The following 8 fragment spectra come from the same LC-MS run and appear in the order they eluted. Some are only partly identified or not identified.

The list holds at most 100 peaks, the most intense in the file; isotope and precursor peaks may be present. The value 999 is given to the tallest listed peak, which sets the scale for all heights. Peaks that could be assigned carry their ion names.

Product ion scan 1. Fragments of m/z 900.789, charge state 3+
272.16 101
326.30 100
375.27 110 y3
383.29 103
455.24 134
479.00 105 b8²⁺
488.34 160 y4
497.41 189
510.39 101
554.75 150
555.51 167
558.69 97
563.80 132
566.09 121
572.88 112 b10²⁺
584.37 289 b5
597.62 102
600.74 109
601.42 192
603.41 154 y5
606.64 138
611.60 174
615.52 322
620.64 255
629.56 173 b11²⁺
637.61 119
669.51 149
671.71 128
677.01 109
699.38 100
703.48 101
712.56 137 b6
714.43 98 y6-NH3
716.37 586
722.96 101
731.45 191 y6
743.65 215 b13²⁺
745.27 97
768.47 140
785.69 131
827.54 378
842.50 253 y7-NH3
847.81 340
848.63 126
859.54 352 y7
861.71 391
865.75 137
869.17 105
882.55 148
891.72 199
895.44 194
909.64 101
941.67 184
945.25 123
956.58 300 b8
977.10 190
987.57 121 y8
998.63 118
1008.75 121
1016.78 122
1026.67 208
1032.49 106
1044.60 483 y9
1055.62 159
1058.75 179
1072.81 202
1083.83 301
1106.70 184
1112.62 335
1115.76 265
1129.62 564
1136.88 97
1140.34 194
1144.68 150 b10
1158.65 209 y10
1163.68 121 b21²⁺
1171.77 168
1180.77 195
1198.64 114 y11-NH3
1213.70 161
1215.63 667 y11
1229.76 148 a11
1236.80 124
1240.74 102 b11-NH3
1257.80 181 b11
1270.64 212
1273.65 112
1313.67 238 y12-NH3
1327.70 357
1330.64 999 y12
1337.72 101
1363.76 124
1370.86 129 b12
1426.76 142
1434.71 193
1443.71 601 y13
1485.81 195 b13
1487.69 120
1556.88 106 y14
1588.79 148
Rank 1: RVNITKEDSTIIN(+0.98)GNGQQQDIEAR
Confidence: 0.98
Theoretical neutral mass: 2699.3474 Da | Matched intensity: 37% | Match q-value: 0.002

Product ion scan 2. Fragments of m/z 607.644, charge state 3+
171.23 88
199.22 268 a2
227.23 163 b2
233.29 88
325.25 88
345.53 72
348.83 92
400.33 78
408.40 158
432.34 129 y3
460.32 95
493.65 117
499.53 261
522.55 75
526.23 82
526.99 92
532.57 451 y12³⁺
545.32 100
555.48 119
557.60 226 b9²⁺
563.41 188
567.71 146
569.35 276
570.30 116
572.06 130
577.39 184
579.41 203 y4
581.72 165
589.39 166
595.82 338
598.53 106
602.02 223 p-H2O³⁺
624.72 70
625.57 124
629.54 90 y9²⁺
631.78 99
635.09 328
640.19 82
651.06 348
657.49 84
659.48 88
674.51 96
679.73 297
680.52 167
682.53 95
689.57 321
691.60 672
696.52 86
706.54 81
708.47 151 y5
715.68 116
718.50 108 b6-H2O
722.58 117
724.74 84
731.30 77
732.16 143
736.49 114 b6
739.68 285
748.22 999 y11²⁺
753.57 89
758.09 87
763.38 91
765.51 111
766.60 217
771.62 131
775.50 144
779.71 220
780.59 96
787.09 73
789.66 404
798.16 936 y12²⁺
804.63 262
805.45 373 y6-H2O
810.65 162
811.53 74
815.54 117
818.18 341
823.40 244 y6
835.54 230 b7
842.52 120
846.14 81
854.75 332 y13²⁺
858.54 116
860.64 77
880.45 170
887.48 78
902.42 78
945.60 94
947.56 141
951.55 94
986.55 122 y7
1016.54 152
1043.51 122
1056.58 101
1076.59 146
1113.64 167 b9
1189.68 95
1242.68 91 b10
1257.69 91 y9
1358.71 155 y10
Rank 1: LIVHTD(+57.02)VYDEFKER
Confidence: 0.70

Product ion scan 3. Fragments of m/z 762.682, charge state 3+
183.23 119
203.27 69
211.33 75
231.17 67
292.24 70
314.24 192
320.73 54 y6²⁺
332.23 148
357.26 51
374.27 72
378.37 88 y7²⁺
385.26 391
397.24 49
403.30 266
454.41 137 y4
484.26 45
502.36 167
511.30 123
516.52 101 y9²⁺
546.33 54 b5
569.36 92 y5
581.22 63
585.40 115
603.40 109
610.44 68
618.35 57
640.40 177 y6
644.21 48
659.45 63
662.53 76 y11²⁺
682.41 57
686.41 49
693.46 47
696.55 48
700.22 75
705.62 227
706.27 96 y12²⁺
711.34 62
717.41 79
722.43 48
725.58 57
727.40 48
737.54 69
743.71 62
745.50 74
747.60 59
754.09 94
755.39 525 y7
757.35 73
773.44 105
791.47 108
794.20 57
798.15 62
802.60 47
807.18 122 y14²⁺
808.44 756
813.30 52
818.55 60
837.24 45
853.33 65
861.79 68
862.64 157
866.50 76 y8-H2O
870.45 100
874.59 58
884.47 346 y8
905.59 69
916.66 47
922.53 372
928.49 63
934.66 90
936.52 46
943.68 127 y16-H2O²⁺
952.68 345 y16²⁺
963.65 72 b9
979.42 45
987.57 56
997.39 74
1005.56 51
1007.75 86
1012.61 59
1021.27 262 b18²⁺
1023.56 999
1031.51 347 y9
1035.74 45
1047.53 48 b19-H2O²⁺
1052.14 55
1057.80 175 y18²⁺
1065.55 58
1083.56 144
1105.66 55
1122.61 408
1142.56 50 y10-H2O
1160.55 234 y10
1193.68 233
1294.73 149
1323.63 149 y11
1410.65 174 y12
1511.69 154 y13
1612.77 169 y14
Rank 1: ATPIYQTTSYEFEN(+0.98)ADHAAR
Confidence: 0.99
Theoretical neutral mass: 2285.0237 Da | Matched intensity: 33% | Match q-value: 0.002

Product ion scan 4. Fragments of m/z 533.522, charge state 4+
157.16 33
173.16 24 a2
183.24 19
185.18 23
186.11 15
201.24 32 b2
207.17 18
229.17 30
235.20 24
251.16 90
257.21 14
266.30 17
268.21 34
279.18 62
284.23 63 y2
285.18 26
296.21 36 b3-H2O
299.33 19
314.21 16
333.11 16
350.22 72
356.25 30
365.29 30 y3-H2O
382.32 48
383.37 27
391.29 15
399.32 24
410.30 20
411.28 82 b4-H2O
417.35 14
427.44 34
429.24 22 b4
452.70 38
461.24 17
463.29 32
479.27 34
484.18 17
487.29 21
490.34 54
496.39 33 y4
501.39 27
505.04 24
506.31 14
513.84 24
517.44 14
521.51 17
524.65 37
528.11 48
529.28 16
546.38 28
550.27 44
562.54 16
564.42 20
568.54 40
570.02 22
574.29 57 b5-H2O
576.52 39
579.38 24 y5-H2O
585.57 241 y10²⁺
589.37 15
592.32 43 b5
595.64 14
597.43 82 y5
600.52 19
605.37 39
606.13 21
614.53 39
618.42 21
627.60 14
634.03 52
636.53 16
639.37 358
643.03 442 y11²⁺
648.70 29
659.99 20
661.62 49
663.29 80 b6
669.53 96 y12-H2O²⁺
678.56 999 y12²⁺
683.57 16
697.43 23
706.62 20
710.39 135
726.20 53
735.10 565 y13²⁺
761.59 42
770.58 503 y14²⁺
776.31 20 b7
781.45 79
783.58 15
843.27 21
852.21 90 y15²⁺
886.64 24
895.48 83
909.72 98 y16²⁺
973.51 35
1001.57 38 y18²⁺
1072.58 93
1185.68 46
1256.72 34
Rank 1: EAIDYALAN(+0.98)DRDSVTLVHK
Confidence: 0.90
Theoretical neutral mass: 2130.0593 Da | Matched intensity: 57% | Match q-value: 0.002

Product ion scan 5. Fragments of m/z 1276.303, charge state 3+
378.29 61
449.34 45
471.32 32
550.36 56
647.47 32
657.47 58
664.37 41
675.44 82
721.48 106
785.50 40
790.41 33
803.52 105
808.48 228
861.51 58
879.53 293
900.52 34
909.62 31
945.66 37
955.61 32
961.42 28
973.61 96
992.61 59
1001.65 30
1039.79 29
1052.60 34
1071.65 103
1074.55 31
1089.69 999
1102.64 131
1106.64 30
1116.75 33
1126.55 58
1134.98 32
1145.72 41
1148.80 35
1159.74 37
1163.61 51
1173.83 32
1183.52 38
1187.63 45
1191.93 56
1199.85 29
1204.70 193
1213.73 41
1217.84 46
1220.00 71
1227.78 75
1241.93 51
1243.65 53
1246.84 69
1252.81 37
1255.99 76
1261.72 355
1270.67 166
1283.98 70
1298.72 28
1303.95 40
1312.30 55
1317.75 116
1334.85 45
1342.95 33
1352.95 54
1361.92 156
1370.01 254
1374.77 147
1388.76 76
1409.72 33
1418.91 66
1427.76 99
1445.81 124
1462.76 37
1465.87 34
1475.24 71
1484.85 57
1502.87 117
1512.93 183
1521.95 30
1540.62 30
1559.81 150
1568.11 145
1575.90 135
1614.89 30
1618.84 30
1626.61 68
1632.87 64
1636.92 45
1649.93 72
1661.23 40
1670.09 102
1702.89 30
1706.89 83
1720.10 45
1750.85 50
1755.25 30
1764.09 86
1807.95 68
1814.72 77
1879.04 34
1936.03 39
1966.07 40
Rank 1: unassigned

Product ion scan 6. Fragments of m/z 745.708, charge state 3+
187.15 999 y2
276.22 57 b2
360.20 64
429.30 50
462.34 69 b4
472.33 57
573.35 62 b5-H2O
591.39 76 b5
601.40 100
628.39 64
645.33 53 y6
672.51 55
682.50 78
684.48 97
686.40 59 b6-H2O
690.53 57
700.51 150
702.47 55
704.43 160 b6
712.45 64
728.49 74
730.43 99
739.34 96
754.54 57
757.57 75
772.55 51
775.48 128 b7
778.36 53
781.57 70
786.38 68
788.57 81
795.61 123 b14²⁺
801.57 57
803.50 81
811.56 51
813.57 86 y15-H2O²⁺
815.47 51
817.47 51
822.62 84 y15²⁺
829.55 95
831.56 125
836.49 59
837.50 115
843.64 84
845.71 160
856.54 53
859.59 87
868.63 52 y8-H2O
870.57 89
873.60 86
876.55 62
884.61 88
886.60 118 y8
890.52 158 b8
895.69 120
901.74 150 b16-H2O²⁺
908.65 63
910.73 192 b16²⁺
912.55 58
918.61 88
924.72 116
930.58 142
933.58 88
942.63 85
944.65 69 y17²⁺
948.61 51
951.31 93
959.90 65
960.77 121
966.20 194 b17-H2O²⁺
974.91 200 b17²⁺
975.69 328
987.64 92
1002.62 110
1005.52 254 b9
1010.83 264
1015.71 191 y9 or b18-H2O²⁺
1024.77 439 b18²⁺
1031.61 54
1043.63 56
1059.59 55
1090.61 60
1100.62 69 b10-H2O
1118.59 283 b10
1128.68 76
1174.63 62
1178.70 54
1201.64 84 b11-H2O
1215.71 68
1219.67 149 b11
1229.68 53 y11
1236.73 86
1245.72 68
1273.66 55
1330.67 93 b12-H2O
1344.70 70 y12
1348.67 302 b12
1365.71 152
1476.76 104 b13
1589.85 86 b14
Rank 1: FKADELADDITEKLTEEVPA with an M+1 precursor
Confidence: 0.99
Theoretical neutral mass: 2233.1002 Da | Matched intensity: 48% | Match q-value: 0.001

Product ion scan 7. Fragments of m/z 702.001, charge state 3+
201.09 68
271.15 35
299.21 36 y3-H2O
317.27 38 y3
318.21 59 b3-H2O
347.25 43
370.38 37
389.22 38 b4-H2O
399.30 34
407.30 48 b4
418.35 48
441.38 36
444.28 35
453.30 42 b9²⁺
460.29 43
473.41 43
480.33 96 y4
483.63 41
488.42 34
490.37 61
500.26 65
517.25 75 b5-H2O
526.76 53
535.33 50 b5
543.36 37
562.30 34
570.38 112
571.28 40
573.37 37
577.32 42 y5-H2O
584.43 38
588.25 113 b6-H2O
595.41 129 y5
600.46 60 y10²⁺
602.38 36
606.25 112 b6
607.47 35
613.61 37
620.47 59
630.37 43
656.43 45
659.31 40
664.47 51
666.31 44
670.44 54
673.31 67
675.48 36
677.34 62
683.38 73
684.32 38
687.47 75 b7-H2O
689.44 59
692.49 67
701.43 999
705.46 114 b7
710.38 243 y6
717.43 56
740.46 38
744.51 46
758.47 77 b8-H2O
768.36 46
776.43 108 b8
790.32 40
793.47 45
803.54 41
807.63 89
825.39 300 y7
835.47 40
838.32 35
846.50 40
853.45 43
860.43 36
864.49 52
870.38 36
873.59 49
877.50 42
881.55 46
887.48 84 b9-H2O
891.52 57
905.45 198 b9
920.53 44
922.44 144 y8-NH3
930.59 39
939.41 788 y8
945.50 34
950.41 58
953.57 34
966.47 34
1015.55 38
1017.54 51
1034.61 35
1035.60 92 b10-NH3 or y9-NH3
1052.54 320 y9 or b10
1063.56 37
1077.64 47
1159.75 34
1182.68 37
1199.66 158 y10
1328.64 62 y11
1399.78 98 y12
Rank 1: STFAQAVAEFLNDN(+0.98)DYAVK
Confidence: 0.98
Theoretical neutral mass: 2102.9797 Da | Matched intensity: 47% | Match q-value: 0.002

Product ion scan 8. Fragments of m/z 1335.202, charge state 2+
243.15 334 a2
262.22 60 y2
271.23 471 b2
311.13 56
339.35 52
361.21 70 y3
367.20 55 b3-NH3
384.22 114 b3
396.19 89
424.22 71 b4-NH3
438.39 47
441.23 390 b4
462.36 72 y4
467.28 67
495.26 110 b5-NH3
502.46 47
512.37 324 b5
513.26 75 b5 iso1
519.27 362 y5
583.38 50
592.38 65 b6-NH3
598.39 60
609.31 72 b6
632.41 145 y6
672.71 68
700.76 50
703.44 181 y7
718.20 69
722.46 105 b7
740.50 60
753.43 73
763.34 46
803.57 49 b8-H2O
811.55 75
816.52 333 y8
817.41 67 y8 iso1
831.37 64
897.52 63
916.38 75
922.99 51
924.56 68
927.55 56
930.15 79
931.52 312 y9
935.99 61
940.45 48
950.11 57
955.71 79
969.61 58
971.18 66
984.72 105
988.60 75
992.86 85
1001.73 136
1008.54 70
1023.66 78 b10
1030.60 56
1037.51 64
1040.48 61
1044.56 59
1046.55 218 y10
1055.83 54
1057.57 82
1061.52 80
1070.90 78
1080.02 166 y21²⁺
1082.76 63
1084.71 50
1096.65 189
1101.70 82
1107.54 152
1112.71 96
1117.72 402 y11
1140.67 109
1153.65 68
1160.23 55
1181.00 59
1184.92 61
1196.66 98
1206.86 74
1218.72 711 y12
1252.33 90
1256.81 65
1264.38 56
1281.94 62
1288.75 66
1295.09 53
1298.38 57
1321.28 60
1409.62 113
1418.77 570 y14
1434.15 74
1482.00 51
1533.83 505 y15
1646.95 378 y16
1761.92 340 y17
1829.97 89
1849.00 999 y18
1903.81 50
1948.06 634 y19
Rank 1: (+57.02)-NVLGAPIVSDLDSLTADDLAIGTVSR
Confidence: 0.40

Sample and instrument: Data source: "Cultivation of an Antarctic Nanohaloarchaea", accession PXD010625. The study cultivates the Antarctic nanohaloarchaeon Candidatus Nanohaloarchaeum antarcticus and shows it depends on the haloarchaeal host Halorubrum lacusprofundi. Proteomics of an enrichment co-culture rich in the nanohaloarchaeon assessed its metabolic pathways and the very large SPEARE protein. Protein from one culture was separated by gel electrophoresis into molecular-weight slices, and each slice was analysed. Conditions of this sample: run type: fraction series; organism: Candidatus Nanohaloarchaeum antarcticus with Halorubrum lacusprofundi (enrichment co-culture); material: cells (whole cell protein extract); extract: SDS-PAGE gel slice, in-gel trypsin digest; fraction: gel slice 52-95 kDa. The digest was prepared with trypsin. Instrument used: Orbitrap Fusion Lumos. The fragment scans are low resolution (about ±0.5 m/z).